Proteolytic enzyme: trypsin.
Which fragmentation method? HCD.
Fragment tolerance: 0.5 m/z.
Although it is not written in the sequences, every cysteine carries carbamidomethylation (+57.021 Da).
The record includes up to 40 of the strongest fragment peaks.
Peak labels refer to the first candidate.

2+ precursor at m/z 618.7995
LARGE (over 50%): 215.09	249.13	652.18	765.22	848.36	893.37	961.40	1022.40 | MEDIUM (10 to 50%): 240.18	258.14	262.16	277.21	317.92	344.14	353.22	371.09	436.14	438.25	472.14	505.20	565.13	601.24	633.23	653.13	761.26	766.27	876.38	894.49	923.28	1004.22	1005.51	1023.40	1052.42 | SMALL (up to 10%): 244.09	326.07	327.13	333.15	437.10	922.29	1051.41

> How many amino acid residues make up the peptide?
10 residues.

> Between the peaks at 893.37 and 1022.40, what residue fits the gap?
The observed gap, 129.03, agrees with the residue mass of glutamate (E), 129.04.

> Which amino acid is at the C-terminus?
R = arginine.

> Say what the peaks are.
[(436.14, "y3 +TCR"), (565.13, "y4 +E"), (652.18, "y5 +S"), (765.22, "y6 +L"), (893.37, "y7 +Q"), (1022.40, "y8 +E"), (215.09, "b2 +TI"), (344.14, "b3 +E"), (472.14, "b4 +Q"), (876.38, "y7-17"), (326.07, "b3-18"), (327.13, "b3-17 or y5^2"), (437.10, "y3 isotope"), (653.13, "y5 isotope"), (766.27, "y6 isotope"), (894.49, "y7 isotope"), (1023.40, "y8 isotope")]

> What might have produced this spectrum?
TIEQLSETCR
Certainty: 99%

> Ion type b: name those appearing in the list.
b2, b3 and b4.

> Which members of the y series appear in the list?
y3, y4, y5, y6, y7 and y8.

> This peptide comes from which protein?
Plipastatin synthase subunit D (ppsD, P94459), residues 3551 to 3560.

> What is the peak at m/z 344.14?
m/z 344.14 is identified as b3, representing the first 3 residues (TIE), charge 1+.